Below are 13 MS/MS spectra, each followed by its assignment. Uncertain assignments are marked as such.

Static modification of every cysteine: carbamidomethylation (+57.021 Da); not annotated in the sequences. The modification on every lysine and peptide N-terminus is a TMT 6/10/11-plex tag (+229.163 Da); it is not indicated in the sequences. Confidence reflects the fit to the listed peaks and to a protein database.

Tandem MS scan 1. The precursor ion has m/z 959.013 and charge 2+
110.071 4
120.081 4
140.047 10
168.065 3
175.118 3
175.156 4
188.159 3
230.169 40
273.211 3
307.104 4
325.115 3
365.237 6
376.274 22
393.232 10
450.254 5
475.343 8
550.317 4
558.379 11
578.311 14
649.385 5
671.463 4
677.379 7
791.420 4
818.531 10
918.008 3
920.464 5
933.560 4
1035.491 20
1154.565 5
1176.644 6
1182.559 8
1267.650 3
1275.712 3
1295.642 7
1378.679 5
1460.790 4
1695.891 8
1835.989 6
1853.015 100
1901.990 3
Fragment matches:
120.081,Imm-F
230.169,whole tag
365.237,a1
376.274,y1
393.232,b1
450.254,b2
475.343,y2
550.317,a3
558.379,y3-CH4SO
578.311,b3
649.385,a4
671.463,y4-CH4SO
677.379,b4
791.420,b5
818.531,y5-CH4SO
920.464,b6
933.560,y6-CH4SO
1035.491,b7
1154.565,a8
1176.644,y8-CH4SO
1182.559,b8
1267.650,a9
1275.712,y9-CH4SO
1295.642,b9
1378.679,b10-CH4SO
1460.790,y11-CH4SO
Putative peptide: YGQVNEDFLM[Oxidation]VK, firm, 99%

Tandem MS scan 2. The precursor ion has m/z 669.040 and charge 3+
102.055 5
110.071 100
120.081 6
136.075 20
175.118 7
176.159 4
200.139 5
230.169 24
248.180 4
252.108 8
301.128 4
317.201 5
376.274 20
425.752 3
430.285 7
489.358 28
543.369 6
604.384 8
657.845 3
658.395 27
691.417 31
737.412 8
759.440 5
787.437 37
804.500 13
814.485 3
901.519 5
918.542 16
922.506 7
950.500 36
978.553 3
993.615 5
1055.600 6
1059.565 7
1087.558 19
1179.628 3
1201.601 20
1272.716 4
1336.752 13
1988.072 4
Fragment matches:
102.055,Imm-E
110.071,Imm-H
136.075,Imm-Y
230.169,whole tag
252.108,int. HN
301.128,int. YH
317.201,b1
376.274,y1
430.285,b2
489.358,y2
543.369,b3
604.384,y3
657.845,b9++
658.395,b4
691.417,y4
759.440,a5
787.437,b5
804.500,y5
901.519,y6-NH3
918.542,y6
922.506,a6
950.500,b6
1055.600,y7
1059.565,a7
1087.558,b7
1201.601,b8
Putative peptide: SIIDEYHNISDLK, firm, 99%

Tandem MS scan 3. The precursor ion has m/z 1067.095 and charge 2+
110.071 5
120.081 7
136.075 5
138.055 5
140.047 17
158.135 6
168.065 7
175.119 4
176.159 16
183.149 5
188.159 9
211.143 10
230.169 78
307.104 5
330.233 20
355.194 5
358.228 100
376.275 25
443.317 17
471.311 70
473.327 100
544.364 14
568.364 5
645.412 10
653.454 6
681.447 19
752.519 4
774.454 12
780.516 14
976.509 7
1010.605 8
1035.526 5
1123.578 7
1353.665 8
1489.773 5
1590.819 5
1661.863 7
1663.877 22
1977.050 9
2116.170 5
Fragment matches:
120.081,Imm-F
183.149,int. LP-CO
211.143,int. LP
230.169,whole tag
330.233,a1
358.228,b1
376.275,y1
443.317,a2
471.311,b2
473.327,y2
544.364,y3
568.364,b3
645.412,y4
653.454,a4
681.447,b4
752.519,a5
774.454,y5
780.516,b5
976.509,y7
1010.605,b7
1123.578,y8
1353.665,y10
Putative peptide: QLPLVTEFSDETAPK, firm, 99%

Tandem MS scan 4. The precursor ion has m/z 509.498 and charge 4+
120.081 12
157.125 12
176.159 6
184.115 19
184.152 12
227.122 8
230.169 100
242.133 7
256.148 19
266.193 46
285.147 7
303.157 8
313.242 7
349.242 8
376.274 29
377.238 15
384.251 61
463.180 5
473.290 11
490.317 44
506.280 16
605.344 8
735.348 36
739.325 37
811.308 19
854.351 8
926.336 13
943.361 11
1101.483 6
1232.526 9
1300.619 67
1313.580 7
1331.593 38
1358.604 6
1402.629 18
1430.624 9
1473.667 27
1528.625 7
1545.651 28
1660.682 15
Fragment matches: none made
Putative peptide: unknown

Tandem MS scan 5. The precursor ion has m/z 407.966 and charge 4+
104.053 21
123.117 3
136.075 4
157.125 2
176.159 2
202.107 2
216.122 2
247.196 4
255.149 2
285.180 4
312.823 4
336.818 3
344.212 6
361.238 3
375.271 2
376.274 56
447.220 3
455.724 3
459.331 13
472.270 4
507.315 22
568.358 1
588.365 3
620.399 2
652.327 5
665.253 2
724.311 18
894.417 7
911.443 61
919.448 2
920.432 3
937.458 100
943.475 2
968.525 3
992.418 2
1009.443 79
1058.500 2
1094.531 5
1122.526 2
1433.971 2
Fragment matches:
104.053,Imm-M
344.212,b1
376.274,y1
472.270,b2
507.315,y2
620.399,y3
724.311,b4
894.417,b6
992.418,b7-NH3
1009.443,b7
1058.500,y7
1094.531,a8
1122.526,b8
Putative peptide: NQVDLGDLMK with a calcium ion in place of two protons (+37.947 Da) (unlocalised), good, 90%

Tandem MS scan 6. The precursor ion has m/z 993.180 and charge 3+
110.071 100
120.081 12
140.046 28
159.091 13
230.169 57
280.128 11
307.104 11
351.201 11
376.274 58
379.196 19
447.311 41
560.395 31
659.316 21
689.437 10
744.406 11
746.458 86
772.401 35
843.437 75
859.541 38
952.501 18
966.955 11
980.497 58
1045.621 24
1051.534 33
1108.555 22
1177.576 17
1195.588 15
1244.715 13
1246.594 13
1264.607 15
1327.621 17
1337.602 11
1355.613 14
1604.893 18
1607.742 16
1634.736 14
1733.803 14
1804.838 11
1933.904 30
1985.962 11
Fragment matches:
110.071,Imm-H
159.091,Imm-W
230.169,whole tag
280.128,int. PE[Dehydrated]A
376.274,y1
379.196,int. PE[Dehydrated]AV
447.311,y2
560.395,y3
659.316,b4
689.437,y4
744.406,a5
746.458,y5
772.401,b5
843.437,b6
859.541,y6
952.501,a7
966.955,b17++
980.497,b7
1045.621,y7
1051.534,b8
1108.555,b9
1177.576,b10-H2O
1195.588,b10
1244.715,y9
1327.621,a11
1337.602,b11-H2O
1355.613,b11
1604.893,y13-H2O
1634.736,b14
1733.803,b15
1804.838,b16
Putative peptide: EGENLAHAGSCPE[Dehydrated]AVAQWIGELAK, good, 85%; alternatively other, speculative, 15%

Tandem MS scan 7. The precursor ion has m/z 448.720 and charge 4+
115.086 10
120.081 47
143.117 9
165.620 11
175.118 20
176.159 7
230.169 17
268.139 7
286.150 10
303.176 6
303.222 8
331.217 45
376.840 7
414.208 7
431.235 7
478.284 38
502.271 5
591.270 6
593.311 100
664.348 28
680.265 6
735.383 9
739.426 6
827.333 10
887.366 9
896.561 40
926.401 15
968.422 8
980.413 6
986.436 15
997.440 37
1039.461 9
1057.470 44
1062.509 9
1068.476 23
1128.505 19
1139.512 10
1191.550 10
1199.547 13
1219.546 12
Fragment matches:
120.081,Imm-F
175.118,y1
230.169,whole tag
286.150,y2-NH3
303.176,y2
303.222,a1
331.217,b1
414.208,y3-NH3
431.235,y3
478.284,b2
502.271,y4
591.270,y11-H2O++
593.311,b3
664.348,b4
735.383,b5
887.366,y7
968.422,y8-H2O
986.436,y8
1039.461,y9-H2O
1057.470,y9
1128.505,y10
1191.550,a9
1199.547,y11
1219.546,b9
Putative peptide: TFDAAAVFEAAQQR plus a calcium ion in place of two protons (+37.947 Da), site not determined, good, 90%

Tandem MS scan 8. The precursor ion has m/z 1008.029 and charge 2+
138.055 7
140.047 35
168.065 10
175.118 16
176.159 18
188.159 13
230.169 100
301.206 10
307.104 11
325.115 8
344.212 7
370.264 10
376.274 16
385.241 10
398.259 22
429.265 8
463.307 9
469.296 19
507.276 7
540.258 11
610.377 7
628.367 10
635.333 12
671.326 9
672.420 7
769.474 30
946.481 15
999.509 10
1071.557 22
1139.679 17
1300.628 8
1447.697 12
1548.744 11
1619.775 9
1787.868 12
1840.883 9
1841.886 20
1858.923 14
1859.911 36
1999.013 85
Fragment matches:
230.169,whole tag
301.206,b1
376.274,y1
429.265,b2
463.307,y2
610.377,y3
999.509,precursor-NH3++
Putative peptide: AQFEN[Deamidated]SNEVGVFSK, speculative, 30%; alternatively AQFENSN[Deamidated]EVGVFSK, speculative, 25%; alternatively other, tentative, 45%
The fragments leave the site open.

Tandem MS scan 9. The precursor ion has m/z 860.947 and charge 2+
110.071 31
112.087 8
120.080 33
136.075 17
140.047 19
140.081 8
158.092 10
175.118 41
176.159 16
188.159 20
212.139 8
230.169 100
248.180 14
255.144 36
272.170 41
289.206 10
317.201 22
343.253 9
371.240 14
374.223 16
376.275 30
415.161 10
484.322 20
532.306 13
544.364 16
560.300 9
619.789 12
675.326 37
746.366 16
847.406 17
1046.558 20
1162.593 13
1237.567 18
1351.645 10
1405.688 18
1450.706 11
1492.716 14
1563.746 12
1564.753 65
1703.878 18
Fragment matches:
112.087,Imm-R-NH3
120.080,Imm-F
158.092,y1-NH3
175.118,y1
230.169,whole tag
255.144,y2-NH3
272.170,y2
289.206,a1
317.201,b1
371.240,y3
374.223,b2
484.322,y4
532.306,a3
560.300,b3
675.326,b4
746.366,b5
847.406,b6
1046.558,y9
1237.567,b9
Putative peptide: SGWDATFNEIVPR, firm, 99%

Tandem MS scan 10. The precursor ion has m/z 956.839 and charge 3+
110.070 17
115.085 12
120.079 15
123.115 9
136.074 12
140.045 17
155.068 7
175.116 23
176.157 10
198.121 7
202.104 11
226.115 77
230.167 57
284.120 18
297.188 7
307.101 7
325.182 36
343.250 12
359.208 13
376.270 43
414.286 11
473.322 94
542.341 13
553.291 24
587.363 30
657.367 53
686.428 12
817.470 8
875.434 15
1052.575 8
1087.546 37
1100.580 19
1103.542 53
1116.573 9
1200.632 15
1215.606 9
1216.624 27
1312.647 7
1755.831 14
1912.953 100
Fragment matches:
198.121,int. PQ-CO
226.115,int. PQ
230.167,whole tag
284.120,int. DPA
325.182,int. PQV
343.250,b1
376.270,y1
414.286,b2
473.322,y2
542.341,b3
553.291,int. PQVLD
587.363,y3
657.367,b4
686.428,y4
817.470,y5
875.434,b5
1100.580,y8
1103.542,b7
1215.606,y9
1216.624,b8
Putative peptide: LAQDW[Dioxidation]LDIPQVLDPADMVNPK, good, 90%

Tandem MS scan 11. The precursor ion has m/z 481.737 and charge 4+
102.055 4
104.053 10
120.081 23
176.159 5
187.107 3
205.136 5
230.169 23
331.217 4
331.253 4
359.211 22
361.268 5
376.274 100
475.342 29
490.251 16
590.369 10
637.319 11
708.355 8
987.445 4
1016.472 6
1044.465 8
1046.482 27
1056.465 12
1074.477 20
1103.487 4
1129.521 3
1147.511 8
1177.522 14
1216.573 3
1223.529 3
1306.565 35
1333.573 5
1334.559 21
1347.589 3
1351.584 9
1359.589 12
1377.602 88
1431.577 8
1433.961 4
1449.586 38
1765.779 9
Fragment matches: none made
Putative peptide: unidentified

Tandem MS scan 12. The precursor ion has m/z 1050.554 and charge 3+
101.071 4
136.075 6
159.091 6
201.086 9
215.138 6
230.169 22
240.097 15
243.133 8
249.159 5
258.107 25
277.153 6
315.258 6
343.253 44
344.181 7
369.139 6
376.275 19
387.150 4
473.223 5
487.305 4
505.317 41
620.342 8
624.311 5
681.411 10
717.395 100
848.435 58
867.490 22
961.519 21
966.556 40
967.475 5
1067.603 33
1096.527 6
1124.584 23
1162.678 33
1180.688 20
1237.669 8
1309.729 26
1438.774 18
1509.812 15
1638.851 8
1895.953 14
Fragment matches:
101.071,Imm-Q
136.075,Imm-Y
159.091,Imm-W
201.086,int. EA
215.138,int. TL
230.169,whole tag
240.097,int. EQ-H2O
243.133,int. LE
249.159,int. IY-CO
258.107,int. EQ
277.153,int. IY
315.258,a1
343.253,b1
344.181,int. TLE
369.139,int. EQE-H2O
376.275,y1
387.150,int. EQE
473.223,int. TLEE
487.305,y2-H2O
505.317,y2
620.342,y3
624.311,int. PPGSWV
681.411,b5
717.395,y4
867.490,b6
966.556,b7
1067.603,b8
1162.678,b9-H2O
1180.688,b9
1309.729,b10
1438.774,b11
1509.812,b12
1638.851,b13
1895.953,b15
Putative peptide: LPPGSWVTLEEAEQEIYIM[Oxidation]PDEK as its M+1 isotope, good, 90%

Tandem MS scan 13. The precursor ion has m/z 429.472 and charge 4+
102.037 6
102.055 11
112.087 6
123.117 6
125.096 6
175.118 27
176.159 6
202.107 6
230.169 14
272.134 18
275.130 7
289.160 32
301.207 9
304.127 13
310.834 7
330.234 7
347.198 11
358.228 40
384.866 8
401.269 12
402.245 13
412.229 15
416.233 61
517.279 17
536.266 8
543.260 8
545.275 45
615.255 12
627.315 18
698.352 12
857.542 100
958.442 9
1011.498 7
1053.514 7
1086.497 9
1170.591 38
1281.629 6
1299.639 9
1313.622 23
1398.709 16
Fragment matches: none made
Putative peptide: unidentified

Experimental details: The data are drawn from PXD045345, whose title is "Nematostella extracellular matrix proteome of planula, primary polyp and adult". The material is from Nematostella vectensis. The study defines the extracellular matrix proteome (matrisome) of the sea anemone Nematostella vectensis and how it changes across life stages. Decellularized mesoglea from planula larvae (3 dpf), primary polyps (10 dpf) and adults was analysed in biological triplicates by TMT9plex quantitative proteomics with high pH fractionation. The proteins were cleaved with trypsin. MS instrument: Q Exactive.